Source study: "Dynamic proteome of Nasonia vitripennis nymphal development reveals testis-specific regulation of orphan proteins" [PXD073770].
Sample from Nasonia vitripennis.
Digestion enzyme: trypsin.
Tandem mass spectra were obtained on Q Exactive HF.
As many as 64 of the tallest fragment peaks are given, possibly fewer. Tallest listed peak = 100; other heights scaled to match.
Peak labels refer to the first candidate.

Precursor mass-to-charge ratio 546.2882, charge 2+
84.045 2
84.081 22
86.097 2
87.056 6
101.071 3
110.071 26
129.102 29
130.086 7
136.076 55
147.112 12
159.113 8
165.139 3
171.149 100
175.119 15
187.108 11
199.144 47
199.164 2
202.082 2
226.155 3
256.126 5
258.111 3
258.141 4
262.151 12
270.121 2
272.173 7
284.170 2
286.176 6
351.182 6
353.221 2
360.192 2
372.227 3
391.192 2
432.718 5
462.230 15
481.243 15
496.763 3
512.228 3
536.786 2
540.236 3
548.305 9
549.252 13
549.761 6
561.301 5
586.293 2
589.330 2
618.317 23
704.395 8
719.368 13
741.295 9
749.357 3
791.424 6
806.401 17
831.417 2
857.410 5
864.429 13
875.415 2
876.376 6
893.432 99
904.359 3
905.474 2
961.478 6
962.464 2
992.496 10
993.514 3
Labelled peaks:
mz,ion
84.045,Imm-E-H2O
159.113,int VS-CO
171.149,a2
175.119,y1
187.108,int VS
199.144,b2
262.151,y2
286.176,b3
351.182,y7-H2O(2+)
391.192,y3
462.230,y4
561.301,y5
618.317,y6
719.368,y7
806.401,y8
875.415,y9-H2O
893.432,y9
992.496,y10
Interpretation: VVSSTGVAESR
Confidence: secure
Modifications: none
Elemental formula: C44H78N14O18
Monoisotopic mass: 1090.5619 Da
Backbone bonds with an ion: 10 of 10
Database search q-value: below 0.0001